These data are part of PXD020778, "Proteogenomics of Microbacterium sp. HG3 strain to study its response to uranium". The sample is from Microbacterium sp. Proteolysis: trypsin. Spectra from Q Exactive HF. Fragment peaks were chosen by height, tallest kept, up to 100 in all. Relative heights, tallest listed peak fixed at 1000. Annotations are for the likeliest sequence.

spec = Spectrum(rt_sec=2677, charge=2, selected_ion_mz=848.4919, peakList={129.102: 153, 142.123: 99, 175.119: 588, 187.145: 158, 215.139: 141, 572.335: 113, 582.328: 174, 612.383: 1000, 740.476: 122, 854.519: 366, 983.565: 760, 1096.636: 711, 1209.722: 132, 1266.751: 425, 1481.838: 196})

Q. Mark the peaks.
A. 175.119 = y1, 187.145 = a2, 215.139 = b2, 582.328 = b7-H2O, 612.383 = y5, 740.476 = y6, 854.519 = y7, 983.565 = y8, 1096.636 = y9, 1209.722 = y10, 1266.751 = y11, 1481.838 = y14

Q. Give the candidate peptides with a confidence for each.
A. LTGGTGLLENKPVLQR, confident

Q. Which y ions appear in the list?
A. y1, y5, y6, y7, y8, y9, y10, y11 and y14.

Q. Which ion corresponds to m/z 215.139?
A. What appears at m/z 215.139 is b2, namely the first 2 residues (LT), charge 1+.

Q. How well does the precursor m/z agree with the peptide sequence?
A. The computed m/z is 848.4912; the error is therefore +0.8 ppm.